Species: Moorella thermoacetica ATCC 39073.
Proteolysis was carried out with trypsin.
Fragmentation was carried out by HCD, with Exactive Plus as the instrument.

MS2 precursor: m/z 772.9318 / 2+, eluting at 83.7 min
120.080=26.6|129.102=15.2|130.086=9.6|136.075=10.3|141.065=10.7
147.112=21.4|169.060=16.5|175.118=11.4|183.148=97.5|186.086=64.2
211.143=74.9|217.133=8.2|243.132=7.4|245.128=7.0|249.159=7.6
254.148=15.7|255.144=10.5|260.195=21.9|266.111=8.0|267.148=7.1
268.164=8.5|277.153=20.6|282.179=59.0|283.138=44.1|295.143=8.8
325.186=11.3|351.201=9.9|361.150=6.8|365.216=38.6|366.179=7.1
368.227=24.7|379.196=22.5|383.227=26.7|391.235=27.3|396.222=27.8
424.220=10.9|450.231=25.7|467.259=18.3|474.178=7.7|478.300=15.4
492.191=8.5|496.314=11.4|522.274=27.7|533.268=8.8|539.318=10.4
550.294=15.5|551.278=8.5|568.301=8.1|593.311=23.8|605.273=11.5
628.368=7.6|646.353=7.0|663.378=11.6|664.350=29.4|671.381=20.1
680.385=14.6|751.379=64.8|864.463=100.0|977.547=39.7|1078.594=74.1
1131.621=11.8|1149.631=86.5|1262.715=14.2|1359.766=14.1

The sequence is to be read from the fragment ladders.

With m/z 772.9318 and charge 2+, the precursor has a neutral mass of 1543.849 Da.

Take water plus a proton (19.018) as the start and read the y series from the C-terminus:
y1 147.112: +128.094 = K
y2 260.195: +113.083 = L/I
y3 391.235: +131.040 = M
y4 522.274: +131.039 = M
y5 593.311: +71.037 = A
y6 664.350: +71.039 = A
y7 751.379: +87.029 = S
y8 864.463: +113.084 = L/I
y9 977.547: +113.084 = L/I
y10 1078.594: +101.047 = T
y11 1149.631: +71.037 = A
y12 1262.715: +113.084 = L/I
y13 1359.766: +97.051 = P
The last y ion falls 185.09 short of MH+, which corresponds to possibly A + N, or G + Q

Reading the b ions from the N-terminus, with a proton (1.007) as the start:
b2 186.086: +185.079 = possibly A + N, or G + Q
b3 283.138: +97.052 = P
b4 396.222: +113.084 = L/I
b5 467.259: +71.037 = A
b6 568.301: +101.042 = T

Together the steps give [185.079 Da]PLATLLSAAMMLK, with each open stretch written as its mass. Mass does not tell L from I, so L stands for either.

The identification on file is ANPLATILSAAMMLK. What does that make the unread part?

- AN: calculated 185.080, observed 185.079
The peptide's calculated mass is 1543.847 Da.

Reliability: very high
Peak labels:
129.102: y1-H2O
130.086: y1-NH3
147.112: y1
169.060: b2-NH3
183.148: internal-PL-CO
186.086: b2
211.143: internal-PL
245.128: internal-ML
255.144: a3
260.195: y2
266.111: b3-NH3
282.179: internal-PLA
283.138: b3
325.186: internal-NPL
361.150: internal-SAAM
368.227: a4
379.196: b4-NH3
383.227: internal-PLAT
391.235: y3
396.222: b4
424.220: y8-NH3++
450.231: b5-NH3
467.259: b5
496.314: internal-PLATI
522.274: y4
550.294: b6-H2O
551.278: b6-NH3
568.301: b6
593.311: y5
663.378: b7-H2O
664.350: y6
671.381: y13-H2O++
680.385: y13++
751.379: y7
864.463: y8
977.547: y9
1078.594: y10
1131.621: y11-H2O
1149.631: y11
1262.715: y12
1359.766: y13